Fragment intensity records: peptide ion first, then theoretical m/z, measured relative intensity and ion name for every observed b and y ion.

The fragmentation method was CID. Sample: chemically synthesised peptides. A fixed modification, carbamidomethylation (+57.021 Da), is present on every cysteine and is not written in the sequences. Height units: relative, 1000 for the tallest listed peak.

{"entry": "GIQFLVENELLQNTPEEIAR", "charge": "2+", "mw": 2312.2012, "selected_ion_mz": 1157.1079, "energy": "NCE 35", "mzs": [359.240,488.283,559.324,617.325,658.392,714.378,787.435,815.426,901.478,929.469,1030.520,1057.527,1072.055,1128.597,1143.604,1170.611,1256.688,1283.695,1384.747,1412.738,1498.790,1526.781,1599.838,1655.823,1754.892,1825.933,1954.976], "intensities": [50,80,20,40,60,1000,60,400,40,580,180,590,30,60,200,300,450,180,310,60,180,70,490,70,30,10,40], "assignment": ["y3","y4","b5","y5","b6","y6","b7","y7","b8","y8","b9","y9","y18(2+)","y19(2+)","b10","y10","b11","y11","b12","y12","b13","y13","b14","y14","y15","b16","b17"]}

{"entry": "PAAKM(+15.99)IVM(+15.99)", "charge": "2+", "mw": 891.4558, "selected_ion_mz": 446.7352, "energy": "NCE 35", "mzs": [166.053,169.097,240.134,265.122,314.678,362.690,364.212,368.229,378.206,398.209,515.265,525.241,628.349,653.336,724.373,727.417,795.410], "intensities": [540,190,70,240,20,20,310,80,20,30,30,30,220,90,530,1000,200], "assignment": ["y1","b2","b3","y2","b6(2+)","y6(2+)","b7(2+)","b4","y3","y7(2+)","b5","y4","b6","y5","y6","b7","y7"]}

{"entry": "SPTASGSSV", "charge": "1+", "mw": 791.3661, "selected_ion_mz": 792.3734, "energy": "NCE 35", "mzs": [286.140,292.150,349.172,357.177,436.204,444.209,501.230,507.241,588.262,608.289,675.294,705.341], "intensities": [77,38,38,404,481,635,539,654,904,423,1000,115], "assignment": ["b3","y3","y4","b4","y5","b5","b6","y6","b7","y7","b8","y8"]}

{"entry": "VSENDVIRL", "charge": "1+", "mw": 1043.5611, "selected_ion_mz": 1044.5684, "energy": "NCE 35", "mzs": [401.287,500.355,545.220,615.382,644.289,729.425,757.373,858.468,913.474,945.500], "intensities": [60,1000,140,110,60,830,90,90,560,30], "assignment": ["y3","y4","b5","y5","b6","y6","b7","y7","b8","y8"]}

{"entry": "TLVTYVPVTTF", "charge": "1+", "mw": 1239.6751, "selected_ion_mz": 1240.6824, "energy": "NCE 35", "mzs": [368.182,564.303,578.318,663.371,677.387,774.440,826.435,873.508,927.482,974.556,1026.551,1075.603,1139.635], "intensities": [10,1000,70,70,350,60,20,200,40,240,30,270,20], "assignment": ["y3","y5","b5","y6","b6","b7","y7","b8","y8","b9","y9","b10","y10"]}

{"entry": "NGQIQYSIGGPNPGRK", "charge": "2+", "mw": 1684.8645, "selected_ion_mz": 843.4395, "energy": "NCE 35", "mzs": [300.130,303.214,360.235,391.717,413.214,448.259,457.288,491.775,541.273,571.331,573.307,637.336,668.384,693.878,704.336,725.405,757.907,770.387,782.427,786.418,791.368,895.511,904.452,961.474,982.543,1018.495,1115.548,1145.606,1229.591,1273.665,1326.644,1386.749,1539.766], "intensities": [164,30,134,60,119,60,373,30,104,104,134,149,269,343,149,522,269,209,1000,418,194,299,90,75,761,75,30,657,90,448,30,179,104], "assignment": ["b3","y2","y3","y8(2+)","b4","y9(2+)","y4","y10(2+)","b5","y5","y11(2+)","y12(2+)","y6","y13(2+)","b6","y7","y14(2+)","b15(2+)","y8","y15(2+)","b7","y9","b8","b9","y10","b10","b11","y11","b12","y12","b13","y13","b15"]}

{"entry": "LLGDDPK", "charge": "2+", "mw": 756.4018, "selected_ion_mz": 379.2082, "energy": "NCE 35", "mzs": [147.113,227.175,244.166,514.251,531.241,644.325], "intensities": [10,400,680,740,1000,60], "assignment": ["y1","b2","y2","b5","y5","y6"]}